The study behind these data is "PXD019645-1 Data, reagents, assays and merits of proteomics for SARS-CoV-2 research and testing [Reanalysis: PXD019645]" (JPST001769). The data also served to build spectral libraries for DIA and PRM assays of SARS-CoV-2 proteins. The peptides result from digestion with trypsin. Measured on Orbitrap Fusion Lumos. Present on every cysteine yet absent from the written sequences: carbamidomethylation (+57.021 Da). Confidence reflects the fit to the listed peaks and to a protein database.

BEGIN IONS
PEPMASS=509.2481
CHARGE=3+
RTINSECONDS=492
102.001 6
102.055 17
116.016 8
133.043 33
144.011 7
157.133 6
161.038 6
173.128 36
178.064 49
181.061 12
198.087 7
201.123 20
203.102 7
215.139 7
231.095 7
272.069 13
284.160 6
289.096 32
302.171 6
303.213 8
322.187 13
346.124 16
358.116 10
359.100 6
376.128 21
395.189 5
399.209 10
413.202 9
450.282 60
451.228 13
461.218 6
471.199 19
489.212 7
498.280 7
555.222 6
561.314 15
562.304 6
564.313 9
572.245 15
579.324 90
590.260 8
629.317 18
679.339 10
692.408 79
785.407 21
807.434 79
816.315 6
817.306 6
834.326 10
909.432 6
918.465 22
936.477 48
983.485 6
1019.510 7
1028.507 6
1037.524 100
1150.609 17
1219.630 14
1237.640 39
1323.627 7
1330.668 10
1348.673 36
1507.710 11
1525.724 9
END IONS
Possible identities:
1. CQSLTEDLEFRK (99%)
Precursor mass error: -1.2 ppm
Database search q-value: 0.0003
Stretches of unproven order: C1-Q2, R11-K12
Assigned peaks:
- E immonium, 102.06
- a1, 133.04
- int SL-CO, 173.13
- int SL, 201.12
- int TE-CO, 203.10
- int LT, 215.14
- int TE, 231.10
- b2-NH3, 272.07
- int SLT-H2O, 284.16
- b2, 289.10
- int SLT, 302.17
- y2, 303.21
- int TED, 346.12
- b3-H2O, 358.12
- b3-NH3, 359.10
- b3, 376.13
- y3, 450.28
- a4, 461.22
- b4-H2O, 471.20
- b4, 489.21
- y4-H2O, 561.31
- b5-H2O, 572.25
- y4, 579.32
- b5, 590.26
- y5, 692.41
- y6, 807.43
- b7-H2O, 816.32
- b7-NH3, 817.31
- b7, 834.33
- y7-H2O, 918.47
- y7, 936.48
- y8-H2O, 1019.51
- y8, 1037.52
- y9, 1150.61
- y10-H2O, 1219.63
- y10, 1237.64
- y11-NH3, 1348.67
- parent, 1525.72